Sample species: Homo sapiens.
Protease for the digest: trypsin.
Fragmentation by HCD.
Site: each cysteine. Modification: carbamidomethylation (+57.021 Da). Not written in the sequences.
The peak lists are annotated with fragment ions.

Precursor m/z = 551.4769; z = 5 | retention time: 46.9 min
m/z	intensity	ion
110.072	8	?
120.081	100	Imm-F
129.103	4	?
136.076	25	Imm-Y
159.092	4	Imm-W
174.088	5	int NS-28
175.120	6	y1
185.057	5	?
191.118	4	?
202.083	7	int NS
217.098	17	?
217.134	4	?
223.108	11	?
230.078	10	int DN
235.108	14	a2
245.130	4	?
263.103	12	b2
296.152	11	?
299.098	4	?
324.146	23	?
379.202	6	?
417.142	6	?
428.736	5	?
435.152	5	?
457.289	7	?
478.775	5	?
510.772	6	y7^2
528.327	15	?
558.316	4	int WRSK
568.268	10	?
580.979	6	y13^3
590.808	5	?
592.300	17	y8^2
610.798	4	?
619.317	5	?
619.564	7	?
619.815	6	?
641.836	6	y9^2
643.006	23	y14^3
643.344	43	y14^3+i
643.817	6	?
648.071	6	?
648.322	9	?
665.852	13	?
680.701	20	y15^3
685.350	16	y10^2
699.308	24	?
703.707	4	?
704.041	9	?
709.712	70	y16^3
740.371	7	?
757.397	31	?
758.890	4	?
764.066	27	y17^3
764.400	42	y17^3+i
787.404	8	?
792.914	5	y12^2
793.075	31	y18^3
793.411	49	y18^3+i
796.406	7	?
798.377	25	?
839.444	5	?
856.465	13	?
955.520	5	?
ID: FDNSYSLWRSKSVYYRVYYTR [firm]
Mods: none | Formula: C129H181N33O35 | Calculated mass: 2752.3398 Da | Mass error: +3.0 ppm | Intensity explained: 61% | Cleavages seen: 13 of 20 | Source protein: Golgi resident protein GCP60 (ACBD3, Q9H3P7) | Protein's organism: Homo sapiens